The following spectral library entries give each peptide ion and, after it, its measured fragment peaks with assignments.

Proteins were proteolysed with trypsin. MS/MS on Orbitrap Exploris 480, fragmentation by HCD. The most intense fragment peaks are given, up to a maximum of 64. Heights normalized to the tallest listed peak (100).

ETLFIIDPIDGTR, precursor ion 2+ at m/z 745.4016
<peaks>
102.055	2 (a1)
105.066	2
120.081	28 (imm. F)
127.087	5
136.076	4
140.071	2
141.102	2
175.118	4 (y1)
185.092	3
195.076	5
199.181	2
200.139	2
203.102	5 (a2)
213.087	26 (b2-18)
215.138	3 (int. TL)
216.098	4
228.133	2
231.097	15 (b2)
233.164	15 (int. LF-28)
240.170	2
261.159	16 (int. LF)
279.169	2
280.166	4
298.175	2
308.160	9
326.171	43 (b3-18)
333.188	22 (y3)
342.202	2 (int. IID)
344.181	29 (b3)
346.177	3
362.207	5 (int. TLF)
374.244	4 (int. LFI)
383.192	4 (int. PIDG)
390.201	2
439.251	2 (int. IIDP)
445.243	8
448.213	3 (y4)
457.276	3
463.254	11 (a4)
473.239	16 (b4-18)
475.289	2 (int. TLFI)
489.266	2
491.250	19 (b4)
496.273	5
558.330	3
559.315	2
576.341	4 (a5)
586.323	9 (b5-18)
604.333	9 (b5)
609.361	5
641.325	2 (y6-17)
658.351	100 (y6)
756.387	6
773.377	51 (y7)
886.461	87 (y8)
999.545	56 (y9)
1012.484	2
1013.513	3
1108.523	3
1131.564	2
1146.614	32 (y10)
1195.549	2
1259.698	6 (y11)
1273.656	3
</peaks>
Match confidence: firm, 99%

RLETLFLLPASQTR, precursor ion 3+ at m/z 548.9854
<peaks>
101.071	4 (imm. Q)
102.055	9 (imm. E)
104.053	7
110.071	6
120.081	46 (imm. F)
129.102	15
130.065	5
130.086	3
136.076	11
141.103	4 (int. PA-28)
143.118	3
147.113	6
157.133	3
159.092	5
169.098	5 (int. PA)
171.113	3
173.129	4
175.119	18 (y1)
183.149	4 (int. LP-28)
185.129	3
185.165	5
197.129	6 (int. TL-18)
199.181	6
201.124	7
211.144	5 (int. LP)
213.160	3
215.139	3 (int. TL)
229.119	6
233.164	3
273.133	7
277.118	5
330.179	17 (y6(2+))
441.793	5
485.279	4
491.256	10 (y4)
494.267	8
495.276	5
500.285	3 (b4)
532.288	7
533.268	4
562.295	15 (y5)
563.307	3
607.356	4
613.367	14 (b5)
636.346	5
659.347	100 (y6)
664.354	3
672.441	3
678.391	5
699.410	3
707.386	5
732.439	3 (a6)
733.395	6
760.434	40 (b6)
772.430	5 (y7)
845.525	11 (a7)
870.457	9
871.430	3
873.519	46 (b7)
885.528	3
958.608	7 (a8)
959.599	3
985.492	3
986.604	14 (b8)
</peaks>
Match confidence: firm, 99%

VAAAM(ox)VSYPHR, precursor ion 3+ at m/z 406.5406
<peaks>
101.071	18
102.055	37
104.053	45 (imm. M)
110.071	35 (imm. H)
115.086	24
120.081	65
129.102	92
130.086	27
136.076	72 (imm. Y)
138.055	16
143.081	29
143.118	80 (a2)
145.097	81
147.113	48
155.082	20
171.113	59 (b2)
173.092	44
175.119	99 (y1)
185.164	44
195.076	17
199.180	28
214.118	15 (int. AAA)
219.115	17
219.149	27
234.145	19
239.113	40
246.155	29
259.074	23
285.167	20
290.116	23 (int. AAM(ox))
338.182	32
352.197	15
355.732	19
359.240	49
387.199	15
397.698	15
398.250	47
409.230	96 (y3)
422.206	21
432.223	19
438.203	15
470.271	19
485.253	27
488.281	52
501.285	25
503.753	16
519.251	45
521.238	16
535.294	22
543.278	15
559.308	15
561.758	26
565.274	26
568.356	44
572.292	37 (y4)
573.397	29
585.230	24
600.279	18
639.313	40
658.310	16
659.326	100 (y5)
707.313	45
758.392	61 (y6)
759.385	24
</peaks>
Match confidence: firm, 99%

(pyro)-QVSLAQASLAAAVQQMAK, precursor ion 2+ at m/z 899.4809
<peaks>
101.071	3 (imm. Q)
129.102	4 (y1-18)
130.086	4 (y1-17)
136.076	6
147.112	12 (y1)
173.129	4
200.103	14 (int. AQ)
218.150	11 (y2)
269.124	6 (int. QAS-18)
271.139	7 (int. AQA)
287.134	4 (int. QAS)
298.138	7 (b3)
313.187	5 (int. LAQ)
340.160	4
349.190	11 (y3)
365.220	13
382.210	4
383.230	30 (a4)
393.212	33 (b4-18)
400.219	5 (int. SLAQ)
411.223	85 (b4)
428.286	7
453.247	4
454.238	3
460.224	5 (y4-17)
471.255	9
477.248	17 (y4)
482.260	99 (b5)
499.285	9
558.275	4
587.294	3
588.283	8 (y5-17)
605.307	32 (y5)
610.318	32 (b6)
629.306	3
663.343	4 (b7-18)
664.341	4
681.356	85 (b7)
700.345	4
704.375	29 (y6)
750.378	24 (b8-18)
768.388	13 (b8)
769.401	5
775.412	50 (y7)
846.449	72 (y8)
863.459	23 (b9-18)
881.467	6 (b9)
884.489	4
917.485	100 (y9)
952.509	17 (b10)
1023.548	7 (b11)
1030.569	38 (y10)
1068.574	14
1069.572	15
1094.586	4 (b12)
1100.593	3
1117.602	90 (y11)
1170.624	6 (y12-18)
1188.640	76 (y12)
1190.626	4
1298.708	4
1299.672	12 (y13-17)
1316.698	34 (y13)
1387.735	14 (y14)
</peaks>
Match confidence: firm, 99%